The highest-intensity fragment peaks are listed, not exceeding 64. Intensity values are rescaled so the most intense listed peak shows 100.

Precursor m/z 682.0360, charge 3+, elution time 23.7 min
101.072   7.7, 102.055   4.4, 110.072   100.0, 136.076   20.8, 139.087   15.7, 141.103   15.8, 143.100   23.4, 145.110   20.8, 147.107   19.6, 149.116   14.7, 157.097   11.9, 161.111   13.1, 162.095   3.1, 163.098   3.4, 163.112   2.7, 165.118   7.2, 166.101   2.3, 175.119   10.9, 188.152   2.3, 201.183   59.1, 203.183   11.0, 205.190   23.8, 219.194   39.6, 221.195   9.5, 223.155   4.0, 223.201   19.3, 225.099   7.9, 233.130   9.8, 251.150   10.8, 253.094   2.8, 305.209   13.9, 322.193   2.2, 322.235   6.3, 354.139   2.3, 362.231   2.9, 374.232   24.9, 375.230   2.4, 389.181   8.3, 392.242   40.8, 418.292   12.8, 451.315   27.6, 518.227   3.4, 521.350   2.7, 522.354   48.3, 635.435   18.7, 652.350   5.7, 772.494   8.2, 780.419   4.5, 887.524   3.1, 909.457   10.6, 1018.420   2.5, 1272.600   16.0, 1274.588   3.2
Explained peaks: {"y1 +K[+304.2054]": 451.315, "y2 +A": 522.354, "y3 +L": 635.435, "y4 +H": 772.494, "y5 +D": 887.524, "b1 +[+304.2054]-S": 392.242, "b3 +PY": 652.350, "b4 +Q": 780.419, "b5 +E": 909.457, "b8 +FTD": 1272.600, "internal TDH": 354.139, "internal PYQ": 389.181, "immonium Q": 101.072, "immonium E": 102.055, "immonium H": 110.072, "immonium Y": 136.076, "tag ion": 305.209}
Best candidate: [+304.2054]-SPYQEFTDHLAK[+304.2054] (confidence 99%)
Elemental formula: C79[13C]14H142N22[15N]2O27 | Monoisotopic mass: 2043.0887 Da | Mass error: -1.2 ppm | Share of listed intensity explained: 44% | Cleavages seen: 9 of 11 | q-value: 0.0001 | From protein: Small ribosomal subunit protein uS5 (A0A3Q1GQI4) | Protein positions: 250-261 | Protein's organism: Acanthochromis polyacanthus | Neutral mass: 2043.086 Da

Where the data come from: Origin (species): Acanthochromis polyacanthus. Recorded for this sample: material: whole brain; time: juvenile, 5 weeks old; extract: protein, tryptic peptides, SCX fractionated; mixed channels: control and elevated CO2 (short-term, long-term, inter-generational) for sensitive and tolerant parental phenotypes. Enzyme used for proteolysis: trypsin. MS instrument: Q Exactive HF.